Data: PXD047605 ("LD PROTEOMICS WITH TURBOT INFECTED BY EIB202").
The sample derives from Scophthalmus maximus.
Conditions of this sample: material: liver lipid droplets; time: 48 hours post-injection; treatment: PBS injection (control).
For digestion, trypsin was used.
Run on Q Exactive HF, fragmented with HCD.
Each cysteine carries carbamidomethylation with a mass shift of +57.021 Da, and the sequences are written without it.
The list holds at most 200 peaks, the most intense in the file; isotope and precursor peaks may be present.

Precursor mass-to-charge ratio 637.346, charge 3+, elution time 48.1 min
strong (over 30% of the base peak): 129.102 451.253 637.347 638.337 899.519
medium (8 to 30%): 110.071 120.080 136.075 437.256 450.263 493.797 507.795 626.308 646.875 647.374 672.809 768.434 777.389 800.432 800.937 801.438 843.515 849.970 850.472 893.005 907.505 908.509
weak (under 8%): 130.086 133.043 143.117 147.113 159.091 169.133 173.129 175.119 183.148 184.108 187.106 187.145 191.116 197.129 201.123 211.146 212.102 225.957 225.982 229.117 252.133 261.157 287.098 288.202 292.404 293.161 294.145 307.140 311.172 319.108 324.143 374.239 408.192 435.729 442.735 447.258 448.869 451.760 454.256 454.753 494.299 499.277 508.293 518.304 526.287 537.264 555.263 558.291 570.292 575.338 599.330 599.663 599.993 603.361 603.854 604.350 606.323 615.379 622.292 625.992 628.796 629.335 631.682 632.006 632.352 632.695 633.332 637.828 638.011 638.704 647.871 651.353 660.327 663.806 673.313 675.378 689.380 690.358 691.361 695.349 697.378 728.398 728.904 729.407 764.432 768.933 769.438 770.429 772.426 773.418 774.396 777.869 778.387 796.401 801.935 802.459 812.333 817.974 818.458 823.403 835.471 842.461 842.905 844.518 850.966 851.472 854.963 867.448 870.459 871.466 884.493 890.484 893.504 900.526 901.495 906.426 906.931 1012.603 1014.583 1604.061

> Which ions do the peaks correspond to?
Imm-Y at 136.075; y1 at 175.119; a2 at 184.108; b2 at 212.102; b3-H2O at 293.161; b3-NH3 at 294.145; b3 at 311.172; y3 at 437.256; y7++ at 454.256; y7++ 13C at 454.753; y8++ at 518.304; y16+++ at 599.330; y16+++ 13C at 599.663; y16+++ 13C2 at 599.993; y10++ at 603.361; precursor-NH3+++ at 631.682; precursor+++ at 637.347; y11++ at 646.875; y11++ 13C at 647.374; y11++ 13C2 at 647.871; y5 at 697.378; y12++ at 728.398; y12++ 13C at 728.904; y12++ 13C2 at 729.407; y14-CH4SO++ at 768.434; y14-CH4SO++ 13C at 768.933; y14-CH4SO++ 13C2 at 769.438; y14++ at 800.432; y14++ 13C at 800.937; y14++ 13C2 at 801.438; y14++ 13C3 at 801.935; y7-CH4SO at 843.515; y7-CH4SO 13C at 844.518; y15++ at 849.970; y15++ 13C at 850.472; y15++ 13C2 at 850.966; y15++ 13C3 at 851.472; y7-NH3 at 890.484; y7 at 907.505; y7 13C at 908.509

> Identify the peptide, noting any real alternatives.
NPVGSYSGIKPLLM[+15.9949]VYR (confident)